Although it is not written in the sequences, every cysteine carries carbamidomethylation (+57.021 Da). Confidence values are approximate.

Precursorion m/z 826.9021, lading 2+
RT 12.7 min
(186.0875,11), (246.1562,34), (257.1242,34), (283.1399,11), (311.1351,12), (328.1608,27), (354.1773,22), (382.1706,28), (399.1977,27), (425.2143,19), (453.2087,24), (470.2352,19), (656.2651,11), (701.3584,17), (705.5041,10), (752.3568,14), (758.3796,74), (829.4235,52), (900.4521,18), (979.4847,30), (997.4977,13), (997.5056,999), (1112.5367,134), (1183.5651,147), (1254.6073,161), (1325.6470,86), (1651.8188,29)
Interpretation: ANAAAAADPAAGPTAADAR
Confidence: very strong
Other candidates: n/a
Modifications: none
Formula: C67H109N23O26
Bond coverage: 12 of 18
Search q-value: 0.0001
Protein's organism: Chlamydomonas reinhardtii
Neutral mass: 1651.790 Da
Stretches of unproven order: A1-N2, P13-D17, A18-R19
Identified fragments: 186.0875 -> b2 | 246.1562 -> y2 | 257.1242 -> b3 | 311.1351 -> b4-NH3 | 328.1608 -> b4 | 382.1706 -> b5-NH3 | 399.1977 -> b5 | 453.2087 -> b6-NH3 | 470.2352 -> b6 | 701.3584 -> y7 | 758.3796 -> y8 | 829.4235 -> y9 | 900.4521 -> y10 | 997.5056 -> y11 | 1112.5367 -> y12 | 1183.5651 -> y13 | 1254.6073 -> y14 | 1325.6470 -> y15

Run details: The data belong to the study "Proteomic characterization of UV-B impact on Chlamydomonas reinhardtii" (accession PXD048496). Organism(s): Chlamydomonas reinhardtii. Recorded for this sample: material: cells, membrane-enriched pellet; treatment: UV-B; time: 16 h; medium: High Salt Medium. Proteins were cut into peptides with trypsin. Spectra from Q Exactive HF.